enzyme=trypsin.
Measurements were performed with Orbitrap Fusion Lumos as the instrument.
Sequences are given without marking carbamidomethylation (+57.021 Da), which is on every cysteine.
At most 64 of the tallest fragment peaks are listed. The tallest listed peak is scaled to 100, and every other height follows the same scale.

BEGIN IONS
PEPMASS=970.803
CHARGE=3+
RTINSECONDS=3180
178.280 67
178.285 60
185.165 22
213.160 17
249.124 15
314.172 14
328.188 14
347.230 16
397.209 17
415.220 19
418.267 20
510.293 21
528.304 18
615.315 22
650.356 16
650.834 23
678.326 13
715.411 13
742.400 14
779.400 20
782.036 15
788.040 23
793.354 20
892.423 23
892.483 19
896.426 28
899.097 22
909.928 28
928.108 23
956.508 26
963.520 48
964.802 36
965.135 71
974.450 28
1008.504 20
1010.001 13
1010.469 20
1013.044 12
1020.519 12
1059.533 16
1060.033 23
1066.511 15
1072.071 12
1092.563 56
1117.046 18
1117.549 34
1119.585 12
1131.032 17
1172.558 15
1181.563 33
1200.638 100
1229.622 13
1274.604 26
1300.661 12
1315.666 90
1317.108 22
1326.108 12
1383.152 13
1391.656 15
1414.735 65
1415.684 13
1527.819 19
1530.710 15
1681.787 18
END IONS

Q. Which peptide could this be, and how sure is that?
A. KSFWEDVKVNFDDAHEAIETMASIK
Confidence in the match: 99%
Runners-up: none close

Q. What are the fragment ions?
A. EAI internal 314.172, y3 347.230, AIET internal 415.220, y4 418.267, y11 2+ 615.315, y6 650.356, y12 2+ 650.834, b5 678.326, y7 779.400, b6 793.354, b7 892.423, y8 892.483, y23 3+ 899.097, b15 2+ 909.928, y24 3+ 928.108, y9 963.520, precursor-H2O 3+ 964.802, precursor-NH3 3+ 965.135, b16 2+ 974.450, y18 2+ 1010.001, b8 1020.519, y19 2+ 1059.533, y19 2+ iso1 1060.033, b18 2+ 1066.511, y10 1092.563, y20 2+ 1117.046, y20 2+ iso1 1117.549, b9 1119.585, b19 2+ 1131.032, b20-H2O 2+ 1172.558, b20 2+ 1181.563, y11 1229.622, y22 2+ 1274.604, y12 1300.661, b23-H2O 2+ 1317.108, b23 2+ 1326.108, y24-NH3 2+ 1383.152, y24 2+ 1391.656, y13 1415.684, y14 1530.710, b14 1681.787